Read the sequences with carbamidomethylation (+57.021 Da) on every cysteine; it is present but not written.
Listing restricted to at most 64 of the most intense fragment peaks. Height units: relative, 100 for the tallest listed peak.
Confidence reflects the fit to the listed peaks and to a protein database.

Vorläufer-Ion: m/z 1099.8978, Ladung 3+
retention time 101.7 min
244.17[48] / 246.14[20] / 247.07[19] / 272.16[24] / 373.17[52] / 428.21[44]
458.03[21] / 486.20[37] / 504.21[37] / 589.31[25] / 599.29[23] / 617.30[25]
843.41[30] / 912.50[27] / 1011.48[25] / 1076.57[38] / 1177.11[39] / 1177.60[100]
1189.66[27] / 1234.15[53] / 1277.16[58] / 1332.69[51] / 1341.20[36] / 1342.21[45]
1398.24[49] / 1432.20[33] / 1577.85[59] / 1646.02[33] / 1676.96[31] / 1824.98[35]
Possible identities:
1. SVADMIQSLSDQAQFVTTTFRPELLATAEK | about even, 60%
2. none of these | about even, 40%
Observed mass: 3296.672 Da
Annotation: {"1577.85": "y14", "1277.16": "y23(2+)", "373.17": "b4", "1332.69": "y24-NH3(2+)", "1177.11": "y21(2+)", "504.21": "b5", "486.20": "b5-H2O", "1341.20": "y24(2+)", "912.50": "y16(2+)", "617.30": "b6", "599.29": "b6-H2O"}

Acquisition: Enzyme used for proteolysis: trypsin. The fragments were produced by HCD.